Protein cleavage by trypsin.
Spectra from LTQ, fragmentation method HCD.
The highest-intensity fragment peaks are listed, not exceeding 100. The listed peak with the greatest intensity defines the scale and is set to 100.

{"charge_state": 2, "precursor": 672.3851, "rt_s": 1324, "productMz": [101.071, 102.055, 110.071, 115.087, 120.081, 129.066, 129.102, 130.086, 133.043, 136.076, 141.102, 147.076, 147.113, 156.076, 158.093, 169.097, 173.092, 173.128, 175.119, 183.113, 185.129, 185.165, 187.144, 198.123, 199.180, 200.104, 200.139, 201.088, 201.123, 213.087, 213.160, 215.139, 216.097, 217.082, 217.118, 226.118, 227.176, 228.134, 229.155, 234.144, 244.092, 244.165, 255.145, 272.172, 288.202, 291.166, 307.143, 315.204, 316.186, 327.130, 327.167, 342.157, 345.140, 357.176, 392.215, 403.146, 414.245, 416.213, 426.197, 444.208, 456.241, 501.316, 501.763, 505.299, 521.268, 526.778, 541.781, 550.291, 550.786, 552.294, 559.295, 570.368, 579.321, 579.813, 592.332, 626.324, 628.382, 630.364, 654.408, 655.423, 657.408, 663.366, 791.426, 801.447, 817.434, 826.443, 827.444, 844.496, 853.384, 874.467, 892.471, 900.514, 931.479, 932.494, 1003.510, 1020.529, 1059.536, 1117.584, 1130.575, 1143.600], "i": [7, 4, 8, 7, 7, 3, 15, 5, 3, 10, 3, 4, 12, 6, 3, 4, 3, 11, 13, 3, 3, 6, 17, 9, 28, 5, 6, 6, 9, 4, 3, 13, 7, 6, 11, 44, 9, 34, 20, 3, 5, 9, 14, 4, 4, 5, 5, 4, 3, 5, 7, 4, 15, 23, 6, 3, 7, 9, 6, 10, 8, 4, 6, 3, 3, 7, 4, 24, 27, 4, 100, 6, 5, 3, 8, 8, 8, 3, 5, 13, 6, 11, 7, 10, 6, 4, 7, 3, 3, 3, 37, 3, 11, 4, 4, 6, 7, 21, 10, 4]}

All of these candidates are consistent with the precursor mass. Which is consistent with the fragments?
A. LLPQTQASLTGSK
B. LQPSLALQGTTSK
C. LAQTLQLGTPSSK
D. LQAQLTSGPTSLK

LLPQTQASLTGSK, choice A.

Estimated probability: 0.90
Peaks accounted for:
559.295  y11++
892.471  y9
199.180  a2
550.786  y11-NH3++
550.291  y11-H2O++
1117.584  y11
129.102  y1-H2O
147.113  y1
663.366  y7
217.118  y2-NH3
227.176  b2
592.332  y6
327.167  internal PQT
101.071  Q immonium
791.426  y8
501.763  y10-H2O++
392.215  y4
1020.529  y10
291.166  y3
130.086  y1-NH3
1003.510  y10-NH3
505.299  y5
874.467  y9-H2O
234.144  y2
Further peaks fit a co-eluting peptide: TLAQNC[Carbamidomethyl]GVNVIR, charge 2, m/z 672.85; its peaks: y1 175.119, b2 215.139, y2 288.202, y4 501.316, y6 657.408, y7 817.434, y8 931.479, y9 1059.536, y10 1130.575